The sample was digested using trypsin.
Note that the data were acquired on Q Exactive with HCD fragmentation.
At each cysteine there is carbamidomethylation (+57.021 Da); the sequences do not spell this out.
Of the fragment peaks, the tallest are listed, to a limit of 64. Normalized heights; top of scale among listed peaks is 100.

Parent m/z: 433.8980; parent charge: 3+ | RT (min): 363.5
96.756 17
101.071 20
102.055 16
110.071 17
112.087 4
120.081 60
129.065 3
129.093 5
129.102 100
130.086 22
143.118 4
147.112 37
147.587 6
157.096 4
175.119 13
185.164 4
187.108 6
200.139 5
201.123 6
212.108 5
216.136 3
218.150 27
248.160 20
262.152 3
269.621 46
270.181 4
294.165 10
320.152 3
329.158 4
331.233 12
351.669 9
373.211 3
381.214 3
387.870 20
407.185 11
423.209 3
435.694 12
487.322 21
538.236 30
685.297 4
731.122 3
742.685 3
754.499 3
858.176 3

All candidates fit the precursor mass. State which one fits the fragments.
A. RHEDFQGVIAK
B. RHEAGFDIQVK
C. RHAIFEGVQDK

A, namely RHEDFQGVIAK. Match counts for b and y ions: 13 for A, 7 for B and 3 for C.

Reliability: very high, 99%
Identified fragments: y1-H2O (129.102), Imm-F (120.081), b4 2+ (269.621), y1 (147.112), b4 (538.236), y2 (218.150), y1-NH3 (130.086), y5 (487.322), Imm-Q (101.071), Imm-H (110.071), Imm-E (102.055), y3 (331.233), b7 2+ (435.694), b6 2+ (407.185), b2 (294.165), y2-NH3 (201.123), b2 2+ (147.587), b3 2+ (212.108), y2-H2O (200.139), b5 (685.297), int GV (157.096), Imm-R-NH3 (112.087), int GVI (270.181), y7-NH3 2+ (373.211), b3 (423.209)